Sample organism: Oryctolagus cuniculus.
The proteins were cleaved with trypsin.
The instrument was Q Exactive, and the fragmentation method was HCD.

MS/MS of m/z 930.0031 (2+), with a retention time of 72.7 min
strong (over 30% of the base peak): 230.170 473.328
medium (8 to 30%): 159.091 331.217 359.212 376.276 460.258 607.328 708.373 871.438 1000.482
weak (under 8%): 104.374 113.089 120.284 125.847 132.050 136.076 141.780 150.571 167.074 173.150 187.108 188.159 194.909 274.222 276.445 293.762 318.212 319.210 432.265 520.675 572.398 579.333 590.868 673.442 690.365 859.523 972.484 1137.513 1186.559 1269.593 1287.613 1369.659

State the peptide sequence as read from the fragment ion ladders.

Precursor at m/z 930.0031 and 2+, hence neutral mass 1857.992 Da.

Reading from the C-terminal end, the y series starts at water plus a proton (19.018):
y1 376.276: +357.258 = K(+229.16)
y2 473.328: +97.052 = P
y3 572.398: +99.070 = V
y4 673.442: +101.044 = T
y5 859.523: +186.081 = W
The last y ion falls 999.48 short of MH+, which corresponds to a gap that this step does not resolve

b ions in order from the N-terminus, measured from a proton (1.007):
b1 359.212: +358.205 = E with the terminal +229.16
b2 460.258: +101.046 = T
b3 607.328: +147.070 = F
b4 708.373: +101.045 = T
b5 871.438: +163.065 = Y
b6 1000.482: +129.044 = E
b7 1186.559: +186.077 = W
b8 1287.613: +101.054 = T
The whole peptide (MH+ - H2O) lies 553.38 above the last b ion, matching a gap that this step does not resolve

The matching peptide is [TMT6plex]-ETFTYEWTVPK[TMT6plex]; 1857.992 Da is its calculated mass.

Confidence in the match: 99%
Annotated peaks: 136.076 immonium Y, 159.091 immonium W, 230.170 tag ion, 331.217 a1+, 359.212 b1+, 376.276 y1+, 432.265 a2+, 460.258 b2+, 473.328 y2+, 572.398 y3+, 579.333 a3+, 607.328 b3+, 673.442 y4+, 690.365 b4-H2O+, 708.373 b4+, 859.523 y5+, 871.438 b5+, 972.484 a6+, 1000.482 b6+, 1186.559 b7+, 1269.593 b8-H2O+, 1287.613 b8+